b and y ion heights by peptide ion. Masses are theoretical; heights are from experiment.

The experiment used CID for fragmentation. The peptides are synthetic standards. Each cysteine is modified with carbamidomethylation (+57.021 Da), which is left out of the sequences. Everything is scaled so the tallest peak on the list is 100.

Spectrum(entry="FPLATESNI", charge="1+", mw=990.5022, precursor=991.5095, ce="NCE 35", peakList=[(333.177, 5, "y3"), (358.213, 7, "b3"), (429.250, 28, "b4"), (462.219, 4, "y4"), (530.297, 27, "b5"), (563.267, 26, "y5"), (634.304, 27, "y6"), (659.340, 99, "b6"), (746.372, 47, "b7"), (747.388, 14, "y7"), (844.441, 24, "y8"), (860.415, 100, "b8")])

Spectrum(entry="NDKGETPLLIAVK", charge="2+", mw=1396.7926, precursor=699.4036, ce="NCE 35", peakList=[(230.077, 1, "b2"), (246.181, 3, "y2"), (317.218, 15, "y3"), (323.146, 9, "b6(2+)"), (358.172, 7, "b3"), (415.194, 6, "b4"), (428.214, 2, "b8(2+)"), (430.302, 10, "y4"), (484.756, 5, "b9(2+)"), (541.298, 12, "b10(2+)"), (543.386, 6, "y5"), (544.236, 21, "b5"), (576.817, 17, "b11(2+)"), (584.869, 52, "y11(2+)"), (626.351, 4, "b12(2+)"), (642.382, 13, "y12(2+)"), (645.284, 19, "b6"), (656.471, 11, "y6"), (753.523, 39, "y7"), (854.571, 44, "y8"), (855.421, 22, "b8"), (968.505, 10, "b9"), (983.614, 18, "y9"), (1040.635, 100, "y10"), (1081.589, 13, "b10"), (1152.626, 11, "b11"), (1168.730, 4, "y11"), (1251.694, 11, "b12")])

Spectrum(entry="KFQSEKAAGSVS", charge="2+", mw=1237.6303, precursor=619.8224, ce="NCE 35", peakList=[(205.118, 4, "y2"), (276.171, 20, "b2"), (349.172, 4, "y4"), (404.229, 19, "b3"), (410.222, 2, "b7(2+)"), (418.211, 3, "y9(2+)"), (420.209, 7, "y5"), (445.740, 3, "b8(2+)"), (474.251, 9, "b9(2+)"), (482.241, 2, "y10(2+)"), (491.246, 19, "y6"), (517.767, 25, "b10(2+)"), (555.775, 8, "y11(2+)"), (567.301, 100, "b11(2+)"), (748.399, 44, "b6"), (819.436, 26, "b7"), (835.416, 40, "y9"), (890.473, 32, "b8"), (947.495, 22, "b9"), (963.474, 28, "y10"), (1034.526, 13, "b10"), (1110.543, 73, "y11"), (1133.595, 1, "b11")])

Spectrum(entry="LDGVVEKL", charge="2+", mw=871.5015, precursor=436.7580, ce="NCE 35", peakList=[(132.102, 3, "y1"), (229.118, 27, "b2"), (260.197, 10, "y2"), (286.140, 8, "b3"), (322.703, 1, "y6(2+)"), (371.211, 10, "b7(2+)"), (380.216, 6, "y7(2+)"), (385.208, 28, "b4"), (389.239, 19, "y3"), (484.277, 7, "b5"), (488.308, 100, "y4"), (587.376, 5, "y5"), (613.319, 6, "b6"), (644.398, 65, "y6"), (741.414, 16, "b7"), (759.425, 14, "y7")])

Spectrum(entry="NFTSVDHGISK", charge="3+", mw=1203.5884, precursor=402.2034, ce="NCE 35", peakList=[(234.145, 18, "y2"), (262.119, 13, "b2"), (271.158, 1, "y5(2+)"), (328.672, 5, "y6(2+)"), (378.206, 4, "y7(2+)"), (421.722, 15, "y8(2+)"), (472.246, 100, "y9(2+)"), (545.780, 10, "y10(2+)")])